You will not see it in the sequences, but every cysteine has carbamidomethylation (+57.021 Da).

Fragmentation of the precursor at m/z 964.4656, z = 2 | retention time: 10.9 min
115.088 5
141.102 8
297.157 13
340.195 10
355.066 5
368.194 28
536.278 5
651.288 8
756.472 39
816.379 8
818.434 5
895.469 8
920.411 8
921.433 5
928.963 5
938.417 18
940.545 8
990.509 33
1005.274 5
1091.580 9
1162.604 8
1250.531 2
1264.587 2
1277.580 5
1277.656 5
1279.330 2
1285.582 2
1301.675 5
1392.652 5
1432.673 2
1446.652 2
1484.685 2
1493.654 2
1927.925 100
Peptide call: APQAPADDATPSNTTTLEK (good, 90%)
PTMs: none
Elemental formula: C80H130N22O33
Monoisotopic mass: 1926.9171 Da
Precursor mass error: -0.2 ppm
Backbone bonds with an ion: 7 of 18
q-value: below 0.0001
Residues whose order the peaks leave open: P2-Q3, P5-A6, P11-K19
Assigned peaks: y(9) (990.51) | y(10) (1091.58) | y(11) (1162.60) | y(13) (1392.65) | y(16)^2 (816.38) | y(18)^2 (928.96) | b(3) (297.16) | b(4) (368.19) | b(6) (536.28) | b(10) (938.42) | y(14)-17 (1446.65) | b(10)-18 (920.41) | a(2) (141.10) | p (1927.93)

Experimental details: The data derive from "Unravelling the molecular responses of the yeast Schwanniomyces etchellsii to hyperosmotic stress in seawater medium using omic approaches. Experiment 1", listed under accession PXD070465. Sample conditions: organism: Schwanniomyces etchellsii; strain: CECT 11406; material: yeast cells. The proteins had been digested by trypsin. The mass spectrometer was TripleTOF 6600+.